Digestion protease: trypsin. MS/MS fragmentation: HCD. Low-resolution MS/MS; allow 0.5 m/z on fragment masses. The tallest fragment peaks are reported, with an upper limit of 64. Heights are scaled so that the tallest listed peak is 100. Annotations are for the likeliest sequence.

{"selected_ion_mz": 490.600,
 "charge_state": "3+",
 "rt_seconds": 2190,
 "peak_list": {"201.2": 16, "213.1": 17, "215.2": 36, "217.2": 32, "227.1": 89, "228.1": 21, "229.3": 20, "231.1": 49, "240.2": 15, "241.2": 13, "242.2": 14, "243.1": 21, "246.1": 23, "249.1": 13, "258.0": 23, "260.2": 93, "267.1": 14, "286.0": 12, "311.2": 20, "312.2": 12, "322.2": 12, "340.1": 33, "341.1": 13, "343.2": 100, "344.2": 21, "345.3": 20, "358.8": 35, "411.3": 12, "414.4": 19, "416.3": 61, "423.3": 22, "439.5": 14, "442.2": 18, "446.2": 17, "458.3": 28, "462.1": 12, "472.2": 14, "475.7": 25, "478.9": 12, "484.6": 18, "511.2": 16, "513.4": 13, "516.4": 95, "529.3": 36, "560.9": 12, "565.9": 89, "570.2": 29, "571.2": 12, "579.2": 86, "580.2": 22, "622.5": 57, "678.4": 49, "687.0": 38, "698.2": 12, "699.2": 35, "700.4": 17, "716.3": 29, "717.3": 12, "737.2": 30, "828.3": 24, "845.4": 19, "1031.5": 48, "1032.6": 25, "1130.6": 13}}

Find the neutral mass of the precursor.
1468.778 Da, which is the difference m/z − 1.00728 multiplied by 3.

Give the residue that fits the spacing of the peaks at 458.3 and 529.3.
Measured gap 71.0 versus residue mass 71.0: a match to alanine (A).

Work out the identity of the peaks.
{"y2": 246.1, "y3": 343.2, "y4": 442.2, "y5": 513.4, "y6": 570.2, "y7": 699.2, "y8": 828.3, "b2": 201.2, "b4": 458.3, "b5": 529.3, "b5-H2O": 511.2, "parent-H2O+++": 484.6, "y6 isotope": 571.2}

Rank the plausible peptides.
1) TVEQAIEEGAVPVK (confidence 99%)

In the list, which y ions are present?
y2, y3, y4, y5, y6, y7 and y8.

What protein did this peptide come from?
Benzaldehyde dehydrogenase YfmT (yfmT, O06478), residues 341 to 354.

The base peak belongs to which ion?
m/z 343.2 is due to y3, that is, the last 3 residues (PVK), charge 1+.